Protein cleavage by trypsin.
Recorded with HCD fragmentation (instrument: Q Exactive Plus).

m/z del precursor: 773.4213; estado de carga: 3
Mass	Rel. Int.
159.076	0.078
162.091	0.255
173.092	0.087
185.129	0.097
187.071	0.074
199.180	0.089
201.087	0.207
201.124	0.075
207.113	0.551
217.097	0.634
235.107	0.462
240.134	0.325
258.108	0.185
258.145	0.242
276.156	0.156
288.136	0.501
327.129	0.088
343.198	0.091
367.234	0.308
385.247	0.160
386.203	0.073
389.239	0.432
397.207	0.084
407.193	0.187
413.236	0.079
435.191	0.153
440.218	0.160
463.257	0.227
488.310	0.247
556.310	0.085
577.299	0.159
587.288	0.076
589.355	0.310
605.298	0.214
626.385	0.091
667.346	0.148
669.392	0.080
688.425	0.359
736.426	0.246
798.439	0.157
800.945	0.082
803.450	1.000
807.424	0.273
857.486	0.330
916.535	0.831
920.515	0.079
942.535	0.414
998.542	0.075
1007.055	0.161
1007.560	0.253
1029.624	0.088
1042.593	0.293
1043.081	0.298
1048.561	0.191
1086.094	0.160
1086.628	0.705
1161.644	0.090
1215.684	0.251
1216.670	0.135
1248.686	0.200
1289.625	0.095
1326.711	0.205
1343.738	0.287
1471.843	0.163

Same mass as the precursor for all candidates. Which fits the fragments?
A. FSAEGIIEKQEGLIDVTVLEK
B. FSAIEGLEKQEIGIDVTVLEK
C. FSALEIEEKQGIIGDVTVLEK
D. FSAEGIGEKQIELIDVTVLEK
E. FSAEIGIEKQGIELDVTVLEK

Candidate A, FSAEGIIEKQEGLIDVTVLEK. In terms of matched b and y ions, the counts are 23 for A, 19 for B, 11 for C, 17 for D and 20 for E.

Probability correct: 99%
Identified fragments: 803.450 [y7] | 916.535 [y8] | 1086.628 [y10] | 217.097 [b2-H2O] | 207.113 [a2] | 288.136 [b3-H2O] | 235.107 [b2] | 389.239 [y3] | 942.535 [y17++] | 688.425 [y6] | 857.486 [y15++] | 589.355 [y5] | 1042.593 [y19++] | 1343.738 [y12] | 1007.560 [y18++ isotope] | 1215.684 [y11] | 488.310 [y4] | 736.426 [y13++] | 258.145 [y2-H2O] | 605.298 [b6] | 201.087 [int(AE)] | 1326.711 [y12-NH3] | 407.193 [a4] | 258.108 [int(QE)] | 1471.843 [y13] | 1007.055 [y18++] | 1086.094 [y20++] | 577.299 [a6] | 276.156 [y2] | 435.191 [b4] | 1289.625 [b12] | 1029.624 [y9] | 173.092 [int(AE-CO)] | 800.945 [y14++] | 413.236 [int(EGII)] | 159.076 [int(SA)] | 587.288 [b6-H2O] | 201.124 [int(VT)] | 998.542 [y18-NH3++] | 187.071 [int(EG)] | 386.203 [int(EKQ)]